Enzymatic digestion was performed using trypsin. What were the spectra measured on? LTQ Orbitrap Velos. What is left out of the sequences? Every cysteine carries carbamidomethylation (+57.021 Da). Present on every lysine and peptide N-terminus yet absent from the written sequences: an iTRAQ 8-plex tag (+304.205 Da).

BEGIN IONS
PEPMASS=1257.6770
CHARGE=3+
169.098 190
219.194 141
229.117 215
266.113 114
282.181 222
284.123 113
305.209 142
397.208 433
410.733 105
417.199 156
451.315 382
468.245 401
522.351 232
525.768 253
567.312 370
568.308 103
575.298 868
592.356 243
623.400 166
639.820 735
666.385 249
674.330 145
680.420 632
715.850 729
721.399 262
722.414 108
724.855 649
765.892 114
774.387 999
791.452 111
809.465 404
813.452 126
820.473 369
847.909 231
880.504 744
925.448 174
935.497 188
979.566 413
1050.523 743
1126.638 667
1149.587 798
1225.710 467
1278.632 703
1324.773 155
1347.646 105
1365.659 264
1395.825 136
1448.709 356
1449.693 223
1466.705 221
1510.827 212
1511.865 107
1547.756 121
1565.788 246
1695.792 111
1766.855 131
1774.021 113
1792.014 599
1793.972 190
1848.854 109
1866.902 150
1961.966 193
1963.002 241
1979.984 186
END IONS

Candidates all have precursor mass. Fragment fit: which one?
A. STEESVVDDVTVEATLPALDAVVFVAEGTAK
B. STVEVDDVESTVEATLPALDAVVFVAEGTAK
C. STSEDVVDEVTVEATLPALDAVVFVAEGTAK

Which one? B, STVEVDDVESTVEATLPALDAVVFVAEGTAK.

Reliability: 99%
Annotated peaks:
169.098	int. PA
229.117	int. VE
282.181	int. LPA
305.209	cleaved tag
397.208	int. PALD
417.199	int. VEST
451.315	y1
468.245	int. PALDA
522.351	y2
567.312	int. PALDAV
592.356	b3
623.400	y3
680.420	y4
721.399	b4
791.452	y5-H2O
809.465	y5
820.473	b5
880.504	y6
935.497	b6
979.566	y7
1050.523	b7
1126.638	y8
1149.587	b8
1225.710	y9
1278.632	b9
1324.773	y10
1347.646	b10-H2O
1365.659	b10
1395.825	y11
1448.709	b11-H2O
1466.705	b11
1510.827	y12
1547.756	b12-H2O
1565.788	b12
1774.021	y15-H2O
1792.014	y15
1866.902	b15
1961.966	b16-H2O
1979.984	b16